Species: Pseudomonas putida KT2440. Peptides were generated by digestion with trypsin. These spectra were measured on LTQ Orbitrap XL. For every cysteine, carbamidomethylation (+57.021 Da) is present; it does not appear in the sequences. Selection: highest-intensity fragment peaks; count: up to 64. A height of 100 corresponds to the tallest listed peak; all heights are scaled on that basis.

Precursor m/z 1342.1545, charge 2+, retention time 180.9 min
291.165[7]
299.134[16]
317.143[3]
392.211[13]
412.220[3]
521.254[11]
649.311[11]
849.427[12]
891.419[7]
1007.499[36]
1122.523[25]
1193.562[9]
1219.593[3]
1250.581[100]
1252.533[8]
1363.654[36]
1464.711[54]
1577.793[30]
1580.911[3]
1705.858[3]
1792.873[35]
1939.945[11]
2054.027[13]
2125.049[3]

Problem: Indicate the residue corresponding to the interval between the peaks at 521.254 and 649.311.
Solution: The gap amounts to 128.057; the matching residue is glutamine (Q) at residue mass 128.059.

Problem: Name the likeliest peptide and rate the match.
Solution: SQTIEANFSQLTLGADGTSLQETSGK [99%]

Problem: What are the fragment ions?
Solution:
* 291.17 = y3
* 392.21 = y4
* 521.25 = y5
* 649.31 = y6
* 849.43 = y8
* 1007.50 = y10
* 1122.52 = y11
* 1193.56 = y12
* 1250.58 = y13
* 1363.65 = y14
* 1464.71 = y15
* 1577.79 = y16
* 1705.86 = y17
* 1792.87 = y18
* 1939.95 = y19
* 2125.05 = y21
* 317.14 = b3
* 891.42 = b8
* 1219.59 = b11
* 299.13 = b3-H2O
* 412.22 = b4-H2O

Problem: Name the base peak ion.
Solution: The peak at m/z 1250.581 is y13: the last 13 residues (GADGTSLQETSGK), charge 1+.

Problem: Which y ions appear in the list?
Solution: y3, y4, y5, y6, y8, y10, y11, y12, y13, y14, y15, y16, y17, y18, y19 and y21.

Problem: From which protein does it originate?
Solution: Outer-membrane lipoprotein carrier protein (lolA, Q88FS9), residues 36 to 61.